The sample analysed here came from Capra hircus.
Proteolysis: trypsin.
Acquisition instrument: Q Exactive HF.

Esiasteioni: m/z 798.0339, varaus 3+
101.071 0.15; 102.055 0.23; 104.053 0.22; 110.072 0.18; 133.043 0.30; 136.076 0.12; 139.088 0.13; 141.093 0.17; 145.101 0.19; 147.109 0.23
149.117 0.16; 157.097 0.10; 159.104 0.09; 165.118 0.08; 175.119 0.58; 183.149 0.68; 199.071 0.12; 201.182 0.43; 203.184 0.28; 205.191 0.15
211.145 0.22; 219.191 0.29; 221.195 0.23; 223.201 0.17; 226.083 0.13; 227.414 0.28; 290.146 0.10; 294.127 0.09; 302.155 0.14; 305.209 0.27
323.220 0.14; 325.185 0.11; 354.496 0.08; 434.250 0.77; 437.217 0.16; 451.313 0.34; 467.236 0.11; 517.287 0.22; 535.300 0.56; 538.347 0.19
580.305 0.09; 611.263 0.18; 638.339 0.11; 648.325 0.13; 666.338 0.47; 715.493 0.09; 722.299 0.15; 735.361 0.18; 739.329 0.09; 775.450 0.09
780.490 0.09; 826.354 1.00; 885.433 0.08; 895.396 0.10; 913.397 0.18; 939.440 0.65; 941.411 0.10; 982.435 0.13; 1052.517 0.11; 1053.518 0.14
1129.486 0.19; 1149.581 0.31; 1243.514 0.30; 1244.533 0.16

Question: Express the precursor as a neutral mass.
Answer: The value is 2391.080 Da, the product of (m/z − 1.00728) and 3.

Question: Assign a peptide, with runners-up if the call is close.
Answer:
1. (+304.21)-ETMC(+57.02)SSENPILSQC(+71.04)FDR, fairly confident

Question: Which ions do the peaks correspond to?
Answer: 175.119 y1 +R, 290.146 y2 +D, 437.217 y3 +F, 611.263 y4 +C(+71.04), 739.329 y5 +Q, 826.354 y6 +S, 939.440 y7 +L, 1052.517 y8 +I, 1149.581 y9 +P, 434.250 b1 +(+304.21)-E, 535.300 b2 +T, 666.338 b3 +M, 913.397 b5 +C(+57.02)S, 1129.486 b7 +SE, 1243.514 b8 +N, 722.299 y5-NH3, 517.287 b2-H2O, 648.325 b3-H2O, 895.396 b5-H2O, 982.435 b6-H2O, 638.339 a3, 183.149 internal-PI-CO, 211.145 internal-PI, 325.185 internal-NPI, 101.071 immonium Q, 102.055 immonium E, 104.053 immonium M, 133.043 immonium C(cam)

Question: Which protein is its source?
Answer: Unconventional myosin-Ic (A0A8C2RP50), residues 623 to 639 (shared; other genes: 3).

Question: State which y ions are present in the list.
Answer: y1, y2, y3, y4, y5, y6, y7, y8 and y9.

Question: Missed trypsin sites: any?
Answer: None.

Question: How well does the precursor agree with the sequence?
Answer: The m/z calculates to 798.0343, so the error is -0.5 ppm.